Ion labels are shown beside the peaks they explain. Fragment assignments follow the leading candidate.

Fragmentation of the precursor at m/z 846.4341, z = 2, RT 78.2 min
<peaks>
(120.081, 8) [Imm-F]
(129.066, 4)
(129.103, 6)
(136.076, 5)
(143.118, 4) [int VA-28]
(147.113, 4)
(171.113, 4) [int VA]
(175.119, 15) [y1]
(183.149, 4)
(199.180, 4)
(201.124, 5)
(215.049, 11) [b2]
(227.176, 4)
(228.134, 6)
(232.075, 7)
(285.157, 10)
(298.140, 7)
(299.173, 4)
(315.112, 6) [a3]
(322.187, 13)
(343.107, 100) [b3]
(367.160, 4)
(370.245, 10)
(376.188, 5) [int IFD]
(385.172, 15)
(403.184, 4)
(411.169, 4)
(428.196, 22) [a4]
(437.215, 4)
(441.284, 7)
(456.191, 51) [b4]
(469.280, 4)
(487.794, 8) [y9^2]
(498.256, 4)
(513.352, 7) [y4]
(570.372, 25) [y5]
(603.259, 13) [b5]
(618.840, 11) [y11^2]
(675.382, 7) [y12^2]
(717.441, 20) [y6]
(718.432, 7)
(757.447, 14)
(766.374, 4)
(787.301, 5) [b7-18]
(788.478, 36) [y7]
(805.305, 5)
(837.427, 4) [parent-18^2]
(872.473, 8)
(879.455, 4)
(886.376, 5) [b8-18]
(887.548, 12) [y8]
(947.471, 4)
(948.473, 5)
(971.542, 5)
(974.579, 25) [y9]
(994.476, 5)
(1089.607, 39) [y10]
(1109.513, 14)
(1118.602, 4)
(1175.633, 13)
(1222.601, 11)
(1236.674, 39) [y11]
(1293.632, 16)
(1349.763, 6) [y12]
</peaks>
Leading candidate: C(+39.99)AQIFDSVAFGPLKR, 0.75
Measured neutral mass: 1690.854 Da

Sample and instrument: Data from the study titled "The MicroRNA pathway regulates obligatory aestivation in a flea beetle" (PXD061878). This one is from Psylliodes chrysocephalus. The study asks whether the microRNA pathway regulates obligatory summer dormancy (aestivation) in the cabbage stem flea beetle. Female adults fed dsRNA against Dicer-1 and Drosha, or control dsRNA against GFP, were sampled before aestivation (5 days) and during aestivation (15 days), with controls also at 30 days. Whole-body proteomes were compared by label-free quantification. Digestion: trypsin. Acquired on Q Exactive with HCD.